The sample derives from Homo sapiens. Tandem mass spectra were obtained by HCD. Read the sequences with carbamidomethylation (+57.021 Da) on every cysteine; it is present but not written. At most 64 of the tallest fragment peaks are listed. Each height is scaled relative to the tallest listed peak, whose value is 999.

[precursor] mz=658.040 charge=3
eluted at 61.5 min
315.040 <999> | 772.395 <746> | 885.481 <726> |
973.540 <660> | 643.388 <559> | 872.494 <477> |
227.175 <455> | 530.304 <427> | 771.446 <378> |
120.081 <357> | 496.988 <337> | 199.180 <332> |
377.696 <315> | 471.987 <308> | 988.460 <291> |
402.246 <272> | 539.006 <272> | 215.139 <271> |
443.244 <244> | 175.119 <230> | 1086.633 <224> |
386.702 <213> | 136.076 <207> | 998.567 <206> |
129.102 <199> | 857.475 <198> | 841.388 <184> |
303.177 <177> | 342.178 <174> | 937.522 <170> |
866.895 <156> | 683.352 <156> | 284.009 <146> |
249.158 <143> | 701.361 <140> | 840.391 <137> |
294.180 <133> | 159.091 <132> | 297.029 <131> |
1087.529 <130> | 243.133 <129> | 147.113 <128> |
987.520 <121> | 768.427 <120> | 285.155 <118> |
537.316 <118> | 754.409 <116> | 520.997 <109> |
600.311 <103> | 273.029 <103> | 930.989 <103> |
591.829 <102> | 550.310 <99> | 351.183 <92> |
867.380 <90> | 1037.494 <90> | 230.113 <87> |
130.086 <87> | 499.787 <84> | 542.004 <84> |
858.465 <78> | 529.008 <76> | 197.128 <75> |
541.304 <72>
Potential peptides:
#1 [Acetyl]-KDPAFTALLTTQLQVQR (prob. 90%)
Modified residues: acetylation on the N-terminus; Chemical formula: C88H146N24O27; Calculated mass: 1971.0789 Da; Intensity explained: 26%; Bond coverage: 9 of 16; Source protein: Cysteine-rich secretory protein 2 (CRISP2, P16562); Neutral mass: 1971.098 Da; Order not shown by the fragments: K1-L8
Fragment annotation:
120.081: F immonium
175.119: y1
303.177: y2
402.246: y3
530.304: y4
643.388: y5
771.446: y6
872.494: y7
973.540: y8
1086.633: y9